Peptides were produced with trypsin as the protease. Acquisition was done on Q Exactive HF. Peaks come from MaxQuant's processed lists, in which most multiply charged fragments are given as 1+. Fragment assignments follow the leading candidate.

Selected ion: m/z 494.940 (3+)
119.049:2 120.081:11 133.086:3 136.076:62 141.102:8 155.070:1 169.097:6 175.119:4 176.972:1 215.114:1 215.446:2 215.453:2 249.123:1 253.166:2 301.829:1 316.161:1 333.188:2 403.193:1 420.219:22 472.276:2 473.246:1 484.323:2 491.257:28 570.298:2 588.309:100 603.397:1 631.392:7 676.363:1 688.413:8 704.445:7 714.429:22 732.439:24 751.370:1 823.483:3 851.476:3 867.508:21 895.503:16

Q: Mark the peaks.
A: 175.119 -> y1+ +R; 333.188 -> y3+ +TG; 420.219 -> y4+ +S; 491.257 -> y5+ +A; 588.309 -> y6+ +P; 751.370 -> y7+ +Y; 484.323 -> b4+; 631.392 -> b5+ +F; 732.439 -> b6+ +T; 895.503 -> b7+ +Y; 215.114 -> y2-NH3+; 316.161 -> y3-NH3+; 403.193 -> y4-NH3+; 473.246 -> y5-H2O+; 570.298 -> y6-H2O+; 676.363 -> y12-H2O++; 253.166 -> b2-NH3+; 714.429 -> b6-H2O+; 603.397 -> a5+; 704.445 -> a6+; 867.508 -> a7+; 141.102 -> int(PA-CO); 169.097 -> int(PA); 249.123 -> int(TF); 120.081 -> F immonium; 136.076 -> Y immonium

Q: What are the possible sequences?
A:
  LRLTFTYPASTGR | confident

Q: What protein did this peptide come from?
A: Rehydrin (slr1198, P73348), residues 133 to 145.

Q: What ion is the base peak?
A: The ion y6+ gives the peak at m/z 588.309; it corresponds to the last 6 residues (PASTGR), charge 1+.

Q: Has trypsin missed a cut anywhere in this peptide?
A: The peptide has 1, after R2.